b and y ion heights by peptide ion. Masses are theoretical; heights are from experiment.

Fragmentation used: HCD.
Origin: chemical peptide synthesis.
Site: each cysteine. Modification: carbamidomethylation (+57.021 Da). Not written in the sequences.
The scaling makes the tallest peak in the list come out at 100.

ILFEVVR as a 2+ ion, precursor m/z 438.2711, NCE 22
175.119;1.4 = y_1
227.175;31.0 = b_2
274.187;1.6 = y_2
325.187;7.6 = y_5 2+
373.256;5.6 = y_3
374.244;1.9 = b_3
381.729;2.3 = y_6 2+
502.298;11.2 = y_4
602.355;0.2 = b_5
649.367;100.0 = y_5
762.451;17.3 = y_6

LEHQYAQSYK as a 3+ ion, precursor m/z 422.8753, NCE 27
147.113;38.4 = y_1
190.600;1.2 = b_3 2+
199.108;4.4 = y_3 2+
243.134;4.3 = b_2
254.629;9.4 = b_4 2+
263.137;3.2 = y_4 2+
298.656;2.4 = y_5 2+
310.176;29.1 = y_2
336.161;10.2 = b_5 2+
371.680;8.3 = b_6 2+
380.187;30.6 = y_6 2+
380.193;30.6 = b_3
397.208;76.2 = y_3
435.709;7.4 = b_7 2+
444.217;1.3 = y_7 2+
479.225;1.3 = b_8 2+
508.251;100.0 = b_4
512.746;35.6 = y_8 2+
525.267;62.5 = y_4
560.757;8.7 = b_9 2+
577.267;46.0 = y_9 2+
596.304;54.0 = y_5
671.315;35.8 = b_5
742.352;22.7 = b_6
759.367;25.9 = y_6
870.410;13.5 = b_7
887.426;20.1 = y_7
957.442;1.3 = b_8

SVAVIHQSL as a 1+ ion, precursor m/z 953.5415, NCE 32
258.145;83.2 = b_3
347.193;17.3 = y_3
357.213;100.0 = b_4
470.297;20.3 = b_5
484.251;99.4 = y_4
597.336;22.1 = y_5
607.356;42.0 = b_6
735.415;31.7 = b_7

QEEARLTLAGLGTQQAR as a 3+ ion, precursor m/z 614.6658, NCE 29
175.119;20.7 = y_1
246.156;4.2 = y_2
251.640;3.0 = y_4 2+
258.108;4.1 = b_2
302.164;3.4 = y_5 2+
330.675;3.2 = y_6 2+
374.215;10.7 = y_3
387.217;8.7 = y_7 2+
414.714;6.1 = b_7 2+
415.728;2.6 = y_8 2+
471.256;11.3 = b_8 2+
502.273;16.2 = y_4
535.285;11.0 = b_10 2+
603.321;28.0 = y_5
660.342;100.0 = y_6
728.423;7.9 = y_14 2+
773.426;13.1 = y_7
792.944;28.6 = y_15 2+
828.421;7.1 = b_7
830.448;37.9 = y_8
857.466;11.2 = y_16 2+
901.485;19.0 = y_9
941.505;6.0 = b_8
1012.542;8.8 = b_9
1069.564;15.8 = b_10

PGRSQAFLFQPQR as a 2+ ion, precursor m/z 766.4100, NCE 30
155.081;9.6 = b_2
175.119;55.8 = y_1
303.178;12.6 = y_2
311.183;40.7 = b_3
400.230;41.8 = y_3
528.289;11.6 = y_4
675.357;20.6 = y_5
689.373;17.1 = y_11 2+
717.884;21.0 = y_12 2+
744.379;21.7 = b_7
788.441;29.2 = y_6
857.463;15.2 = b_8
935.510;20.5 = y_7
1004.531;30.1 = b_9
1006.547;36.0 = y_8
1132.590;100.0 = b_10
1134.605;11.2 = y_9
1221.637;57.5 = y_10
1357.701;29.0 = b_12

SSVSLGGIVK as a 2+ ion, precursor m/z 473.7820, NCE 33
147.113;12.5 = y_1
175.071;25.4 = b_2
246.181;22.7 = y_2
274.140;8.0 = b_3
293.700;0.3 = y_6 2+
337.216;0.4 = y_7 2+
359.265;2.0 = y_3
361.172;9.9 = b_4
386.750;1.2 = y_8 2+
416.287;5.6 = y_4
473.308;55.0 = y_5
474.256;0.9 = b_5
586.392;41.1 = y_6
588.299;1.5 = b_7
673.424;100.0 = y_7
772.493;28.0 = y_8
859.525;4.0 = y_9